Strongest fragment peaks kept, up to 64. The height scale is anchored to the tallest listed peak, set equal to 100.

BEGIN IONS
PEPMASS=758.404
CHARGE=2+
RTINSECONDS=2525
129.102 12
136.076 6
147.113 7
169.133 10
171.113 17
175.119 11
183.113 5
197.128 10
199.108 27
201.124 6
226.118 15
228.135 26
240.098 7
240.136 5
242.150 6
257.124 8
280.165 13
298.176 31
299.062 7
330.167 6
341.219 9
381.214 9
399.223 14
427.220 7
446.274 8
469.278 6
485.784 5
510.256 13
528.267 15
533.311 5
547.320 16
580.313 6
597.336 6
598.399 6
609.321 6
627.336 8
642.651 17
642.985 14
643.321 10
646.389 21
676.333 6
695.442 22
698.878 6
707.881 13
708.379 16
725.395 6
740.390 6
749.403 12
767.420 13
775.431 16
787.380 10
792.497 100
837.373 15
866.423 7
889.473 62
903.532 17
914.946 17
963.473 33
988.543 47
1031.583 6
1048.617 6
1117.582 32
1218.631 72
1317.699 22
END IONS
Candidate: TPVTQ[Deamidated]VNEVTGTLR
Match probability: 0.99
Other contenders: -
Modifications: deamidation on Q5; Calculated mass: 1514.7940 Da; Intensity explained: 55%; Bonds covered: 11 of 13; Protein: Large ribosomal subunit protein mL49 (MRPL49, Q13405); Position in protein: 135-148; Order not shown by the fragments: G11-L13
Assignments: 169.133 internal-PV-CO, 171.113 a2, 175.119 y1, 183.113 internal-VT-H2O, 197.128 internal-PV, 199.108 b2, 201.124 internal-VT, 280.165 b3-H2O, 298.176 b3, 330.167 internal-VTQ[Deamidated], 381.214 b4-H2O, 399.223 b4, 427.220 internal-PVTQ[Deamidated], 446.274 y4, 510.256 b5-H2O, 528.267 b5, 547.320 y5, 609.321 b6-H2O, 627.336 b6, 646.389 y6, 698.878 y13-H2O++, 707.881 y13++, 708.379 y13++ 13C, 749.403 precursor-H2O++, 775.431 y7, 889.473 y8, 988.543 y9, 1117.582 y10, 1218.631 y11, 1317.699 y12

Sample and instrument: In terms of species, the sample is from Homo sapiens. Proteolysis: trypsin. For these spectra the fragmentation method was HCD.